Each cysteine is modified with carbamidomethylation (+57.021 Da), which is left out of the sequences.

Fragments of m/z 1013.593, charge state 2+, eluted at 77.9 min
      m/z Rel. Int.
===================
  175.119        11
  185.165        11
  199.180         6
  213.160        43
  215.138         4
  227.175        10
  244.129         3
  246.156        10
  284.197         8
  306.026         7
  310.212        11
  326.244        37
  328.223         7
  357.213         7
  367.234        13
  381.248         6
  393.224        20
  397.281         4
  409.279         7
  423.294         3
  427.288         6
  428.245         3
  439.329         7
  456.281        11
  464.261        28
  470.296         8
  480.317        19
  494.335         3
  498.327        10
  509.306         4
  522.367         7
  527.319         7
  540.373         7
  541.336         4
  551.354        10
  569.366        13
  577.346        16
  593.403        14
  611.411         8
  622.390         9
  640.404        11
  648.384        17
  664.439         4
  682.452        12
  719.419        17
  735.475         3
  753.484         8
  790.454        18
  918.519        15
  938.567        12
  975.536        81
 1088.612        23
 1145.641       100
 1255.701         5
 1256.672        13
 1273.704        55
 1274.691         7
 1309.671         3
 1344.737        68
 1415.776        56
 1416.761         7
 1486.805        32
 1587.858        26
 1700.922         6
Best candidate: VIILTAAAQGIGQAAALAFAR
Confidence in the match: 99%
PTMs: none | Matched intensity: 81% | Cleavages seen: 19 of 20 | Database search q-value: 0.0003 | Protein match: Dehydrogenase/reductase SDR family member 6 (BDH2, Q9BUT1) | Residues: 8-28 | Neutral mass: 2025.171 Da
Peak assignments: 175.119 [y_1]; 185.165 [a_2]; 199.180 [II-CO internal]; 213.160 [b_2]; 215.138 [LT internal]; 227.175 [II internal]; 244.129 [TAA internal]; 246.156 [y_2]; 310.212 [ILT-H2O internal]; 326.244 [b_3]; 328.223 [ILT internal]; 357.213 [LTAA internal]; 393.224 [y_3]; 439.329 [b_4]; 464.261 [y_4]; 522.367 [b_5-H2O]; 540.373 [b_5]; 577.346 [y_5]; 593.403 [b_6-H2O]; 611.411 [b_6]; 648.384 [y_6]; 664.439 [b_7-H2O]; 682.452 [b_7]; 719.419 [y_7]; 735.475 [b_8-H2O]; 753.484 [b_8]; 790.454 [y_8]; 918.519 [y_9]; 938.567 [b_10]; 975.536 [y_10]; 1088.612 [y_11]; 1145.641 [y_12]; 1256.672 [y_13-NH3]; 1273.704 [y_13]; 1344.737 [y_14]; 1415.776 [y_15]; 1486.805 [y_16]; 1587.858 [y_17]

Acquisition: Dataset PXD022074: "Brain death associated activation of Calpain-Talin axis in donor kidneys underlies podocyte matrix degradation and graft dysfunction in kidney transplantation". Derived from Homo sapiens. Digestion enzyme: trypsin. Data acquired on Q Exactive HF.